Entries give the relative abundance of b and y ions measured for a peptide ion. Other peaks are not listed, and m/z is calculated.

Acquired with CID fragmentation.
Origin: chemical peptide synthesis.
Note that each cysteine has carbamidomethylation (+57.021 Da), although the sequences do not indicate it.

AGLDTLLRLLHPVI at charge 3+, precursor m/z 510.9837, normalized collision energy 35
231.1703; 0.01 (y2)
233.1446; 0.01 (y4++)
242.1499; 0.05 (b3)
328.2231; 0.10 (y3)
346.2287; 0.01 (y6++)
357.1768; 0.06 (b4)
420.7505; 0.06 (b8++)
424.2793; 0.06 (y7++)
458.2245; 0.16 (b5)
465.2820; 0.07 (y4)
477.2926; 0.03 (b9++)
480.8213; 0.07 (y8++)
533.8346; 0.01 (b10++)
537.3633; 0.06 (y9++)
571.3086; 0.01 (b6)
578.3661; 0.03 (y5)
587.8871; 0.22 (y10++)
602.3641; 0.14 (b11++)
645.4006; 0.79 (y11++)
650.8904; 0.03 (b12++)
684.3926; 0.01 (b7)
691.4501; 0.08 (y6)
700.4246; 0.33 (b13++)
701.9427; 1.00 (y12++)
730.4534; 0.83 (y13++)
840.4938; 0.01 (b8)
847.5512; 0.01 (y7)
953.5778; 0.01 (b9)
960.6353; 0.01 (y8)
1066.6619; 0.01 (b10)
1203.7208; 0.01 (b11)

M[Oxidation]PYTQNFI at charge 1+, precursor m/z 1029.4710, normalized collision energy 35
393.2133; 0.05 (y3)
408.1588; 0.17 (b3)
509.2065; 0.15 (b4)
521.2719; 0.07 (y4)
622.3195; 0.31 (y5)
637.2650; 0.35 (b5)
751.3079; 0.41 (b6)
785.3828; 0.15 (y6)
882.4356; 0.08 (y7)
898.3763; 1.00 (b7)

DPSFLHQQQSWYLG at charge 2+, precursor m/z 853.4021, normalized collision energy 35
300.1190; 0.01 (b3)
352.1867; 0.04 (y3)
413.1981; 0.04 (b7++)
447.1874; 0.01 (b4)
477.2274; 0.01 (b8++)
538.2660; 0.02 (y4)
541.2567; 0.01 (b9++)
560.2715; 0.01 (b5)
584.7727; 0.01 (b10++)
625.2980; 0.02 (y5)
677.8124; 0.14 (b11++)
697.3304; 0.01 (b6)
747.3622; 0.01 (y12++)
753.3566; 0.02 (y6)
759.3441; 0.80 (b12++)
795.8886; 0.03 (y13++)
815.8860; 1.00 (b13++)
825.3890; 0.03 (b7)
881.4152; 0.01 (y7)
953.4476; 0.04 (b8)
1009.4738; 0.01 (y8)
1081.5061; 0.08 (b9)
1146.5327; 0.01 (y9)
1168.5382; 0.06 (b10)
1259.6167; 0.01 (y10)
1354.6174; 0.14 (b11)
1406.6852; 0.01 (y11)
1517.6808; 0.02 (b12)
1590.7699; 0.01 (y13)

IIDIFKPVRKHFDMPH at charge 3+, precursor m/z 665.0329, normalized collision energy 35
192.5886; 0.01 (y3++)
227.1754; 0.07 (b2)
250.1021; 0.02 (y4++)
253.1295; 0.09 (y2)
342.2024; 0.16 (b3)
384.1700; 0.09 (y3)
392.1658; 0.05 (y6++)
414.2549; 0.02 (b7++)
455.2864; 0.06 (b4)
456.2133; 0.03 (y7++)
499.1969; 0.06 (y4)
534.2638; 0.06 (y8++)
541.8397; 0.05 (b9++)
602.3548; 0.21 (b5)
605.8871; 0.12 (b10++)
632.3244; 0.39 (y10++)
646.2654; 0.38 (y5)
674.4166; 0.05 (b11++)
696.3719; 0.31 (y11++)
730.4498; 0.19 (b6)
769.9061; 0.52 (y12++)
783.3243; 0.13 (y6)
805.4643; 0.53 (b13++)
826.4481; 0.32 (y13++)
827.5026; 0.12 (b7)
870.9846; 0.25 (b14++)
883.9616; 1.00 (y14++)
911.4193; 0.07 (y7)
919.5109; 0.77 (b15++)
926.5710; 0.04 (b8)
940.5036; 0.15 (y15++)
1067.5204; 0.01 (y8)
1082.6721; 0.01 (b9)
1166.5887; 0.01 (y9)
1210.7671; 0.02 (b10)
1263.6415; 0.03 (y10)
1347.8259; 0.01 (b11)
1391.7365; 0.02 (y11)
1494.8944; 0.01 (b12)
1538.8049; 0.01 (y12)
1609.9213; 0.01 (b13)

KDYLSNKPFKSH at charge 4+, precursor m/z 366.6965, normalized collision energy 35
122.5682; 0.01 (b2++)
124.4061; 0.01 (y3+++)
156.0768; 0.07 (y1)
173.4289; 0.01 (y4+++)
205.7798; 0.01 (y5+++)
243.1088; 0.12 (y2)
244.1292; 0.05 (b2)
248.4781; 0.01 (y6+++)
259.6397; 0.01 (y4++)
260.6419; 0.01 (b4++)
283.8203; 0.01 (b7+++)
304.1579; 0.06 (b5++)
315.5031; 0.01 (y8+++)
316.1713; 0.35 (b8+++)
361.1794; 0.01 (b6++)
365.1941; 0.01 (b9+++)
371.2037; 0.04 (y3)
407.1925; 0.72 (b3)
407.5523; 0.72 (y10+++)
472.7511; 1.00 (y8++)
518.2722; 0.02 (y4)
520.2766; 0.23 (b4)
529.2931; 0.16 (y9++)
547.2875; 0.02 (b9++)
607.3086; 0.01 (b5)
610.8248; 0.01 (y10++)
611.3350; 0.01 (b10++)
615.3250; 0.29 (y5)
668.3383; 0.01 (y11++)
721.3515; 0.01 (b6)
743.4199; 0.01 (y6)
849.4465; 0.01 (b7)

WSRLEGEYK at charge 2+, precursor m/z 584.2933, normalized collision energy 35
272.1555; 0.01 (b4++)
274.1186; 0.01 (b2)
310.1761; 0.45 (y2)
313.1450; 0.01 (y5++)
369.6871; 0.01 (y6++)
430.2197; 0.03 (b3)
439.2187; 0.01 (y3)
447.7376; 0.01 (y7++)
491.2536; 0.04 (y8++)
496.2402; 0.12 (y4)
511.2405; 0.01 (b8++)
543.3038; 0.03 (b4)
625.2828; 0.02 (y5)
672.3464; 0.18 (b5)
729.3679; 0.07 (b6)
738.3668; 0.03 (y6)
858.4105; 1.00 (b7)
894.4680; 0.01 (y7)
981.5000; 0.01 (y8)
1021.4738; 0.26 (b8)

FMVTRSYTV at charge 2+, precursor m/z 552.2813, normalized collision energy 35
219.1339; 0.21 (y2)
279.1162; 0.38 (b2)
313.1689; 0.01 (y5++)
318.1703; 0.01 (b5++)
361.6863; 0.01 (b6++)
378.1846; 0.10 (b3)
382.1973; 0.03 (y3)
413.2269; 0.05 (y7++)
443.2180; 0.03 (b7++)
469.2293; 0.02 (y4)
478.7471; 0.04 (y8++)
479.2323; 0.04 (b4)
493.7419; 0.37 (b8++)
625.3304; 0.09 (y5)
635.3334; 0.10 (b5)
722.3654; 0.07 (b6)
726.3781; 0.41 (y6)
825.4465; 1.00 (y7)
885.4287; 0.47 (b7)
956.4870; 0.04 (y8)
986.4764; 0.15 (b8)

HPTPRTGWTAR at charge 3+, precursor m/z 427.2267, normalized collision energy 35
174.1055; 0.01 (y3++)
175.1190; 0.02 (y1)
217.1133; 0.01 (b4++)
235.1190; 0.08 (b2)
246.1561; 0.01 (y2)
267.1452; 0.01 (y4++)
295.1639; 0.01 (b5++)
295.6559; 0.01 (y5++)
336.1666; 0.01 (b3)
346.1797; 0.01 (y6++)
347.2037; 0.01 (y3)
433.2194; 0.01 (b4)
467.2381; 0.01 (b8++)
472.7567; 0.11 (y8++)
523.2805; 0.13 (y9++)
533.2831; 0.02 (y4)
553.2805; 0.03 (b10++)
571.8069; 1.00 (y10++)
589.3205; 0.01 (b5)
590.3045; 0.01 (y5)
691.3522; 0.01 (y6)
933.4689; 0.01 (b8)

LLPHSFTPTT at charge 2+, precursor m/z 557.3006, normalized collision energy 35
221.1132; 0.03 (y2)
227.1754; 0.21 (b2)
318.1660; 0.53 (y3)
324.2282; 0.01 (b3)
348.1974; 0.01 (b6++)
398.7213; 0.01 (b7++)
419.2137; 0.18 (y4)
444.2165; 0.21 (y8++)
447.2476; 0.05 (b8++)
461.2871; 0.07 (b4)
497.7715; 0.70 (b9++)
500.7585; 0.02 (y9++)
548.3191; 0.77 (b5)
566.2820; 0.01 (y5)
653.3141; 0.03 (y6)
695.3875; 0.18 (b6)
790.3730; 0.01 (y7)
796.4352; 1.00 (b7)
887.4258; 0.92 (y8)
893.4880; 0.02 (b8)
994.5356; 0.16 (b9)
1000.5098; 0.01 (y9)

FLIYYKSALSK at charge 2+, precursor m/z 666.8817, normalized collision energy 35
234.1448; 0.10 (y2)
261.1598; 0.41 (b2)
317.2001; 0.01 (y6++)
347.2289; 0.04 (y3)
374.2438; 0.21 (b3)
398.7318; 0.01 (y7++)
418.2660; 0.06 (y4)
458.2524; 0.02 (b7++)
480.2635; 0.11 (y8++)
505.2980; 0.22 (y5)
536.8055; 0.96 (y9++)
537.3071; 0.96 (b4)
550.3130; 0.01 (b9++)
593.3475; 0.15 (y10++)
593.8290; 0.15 (b10++)
633.3930; 0.28 (y6)
700.3705; 0.08 (b5)
796.4564; 0.64 (y7)
828.4655; 0.01 (b6)
915.4974; 0.02 (b7)
959.5197; 1.00 (y8)
986.5346; 0.03 (b8)
1072.6038; 0.49 (y9)
1099.6187; 0.13 (b9)
1185.6877; 0.03 (y10)
1186.6506; 0.05 (b10)